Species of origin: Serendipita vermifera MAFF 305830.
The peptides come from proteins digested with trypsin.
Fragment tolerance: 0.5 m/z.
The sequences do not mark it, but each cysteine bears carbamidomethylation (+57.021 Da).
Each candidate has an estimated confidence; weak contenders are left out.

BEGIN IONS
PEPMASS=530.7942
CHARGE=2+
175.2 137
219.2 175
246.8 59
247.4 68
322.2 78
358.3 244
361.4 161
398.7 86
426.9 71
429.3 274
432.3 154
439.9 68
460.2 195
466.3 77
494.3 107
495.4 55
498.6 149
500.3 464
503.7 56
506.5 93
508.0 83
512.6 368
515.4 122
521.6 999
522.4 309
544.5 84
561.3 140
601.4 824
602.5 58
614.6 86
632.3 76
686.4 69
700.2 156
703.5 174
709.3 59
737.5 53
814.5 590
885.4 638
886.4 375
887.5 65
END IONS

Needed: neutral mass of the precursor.
1059.574 Da. Working: subtract the proton mass 1.00728 from the m/z, then multiply by 2.

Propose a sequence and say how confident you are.
FVNVTAAPGGK, probability 99%

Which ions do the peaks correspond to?
a2 219.2
y4 358.3
b3 361.4
y9-H2O++ 398.7
y5 429.3
a4 432.3
b4 460.2
y6 500.3
precursor-H2O++ 521.6
b5 561.3
y7 601.4
y7 13C 602.5
b6 632.3
b7-NH3 686.4
b7 703.5
y9 814.5

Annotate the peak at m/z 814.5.
The peak at m/z 814.5 is y9: the last 9 residues (NVTAAPGGK), charge 1+.

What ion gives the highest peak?
The peak at m/z 521.6 comes from precursor-H2O++, that is, the whole peptide after loss of water.